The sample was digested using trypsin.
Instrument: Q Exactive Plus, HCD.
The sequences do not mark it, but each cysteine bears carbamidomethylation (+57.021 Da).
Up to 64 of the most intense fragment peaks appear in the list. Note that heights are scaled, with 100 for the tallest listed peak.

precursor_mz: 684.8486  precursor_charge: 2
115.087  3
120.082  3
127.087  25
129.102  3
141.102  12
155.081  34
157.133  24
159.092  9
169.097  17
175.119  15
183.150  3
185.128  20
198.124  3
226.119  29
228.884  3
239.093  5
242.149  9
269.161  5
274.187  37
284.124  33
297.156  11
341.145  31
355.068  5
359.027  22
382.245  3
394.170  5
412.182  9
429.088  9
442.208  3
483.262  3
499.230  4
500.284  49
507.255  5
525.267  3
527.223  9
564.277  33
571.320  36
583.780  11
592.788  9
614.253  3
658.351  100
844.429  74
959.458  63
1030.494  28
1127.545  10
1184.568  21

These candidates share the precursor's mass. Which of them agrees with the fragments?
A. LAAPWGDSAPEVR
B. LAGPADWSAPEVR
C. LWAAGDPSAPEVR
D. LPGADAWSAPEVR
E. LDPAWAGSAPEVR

B (LAGPADWSAPEVR). b and y ion matches: 8 for A, 15 for B, 5 for C, 8 for D and 5 for E.

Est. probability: 99%
Labelled peaks: int GP-CO = 127.087 | int PA-CO = 141.102 | int GP = 155.081 | a2 = 157.133 | W immonium = 159.092 | int PA = 169.097 | y1 = 175.119 | b2 = 185.128 | int AGP = 226.119 | b3 = 242.149 | y2 = 274.187 | int PAD = 284.124 | int AGPA = 297.156 | int GPAD = 341.145 | int WSAP = 442.208 | y4 = 500.284 | b6-H2O = 507.255 | b6 = 525.267 | y10^2+ = 564.277 | y5 = 571.320 | y11-H2O^2+ = 583.780 | y11^2+ = 592.788 | y6 = 658.351 | y7 = 844.429 | y8 = 959.458 | y9 = 1030.494 | y10 = 1127.545 | y11 = 1184.568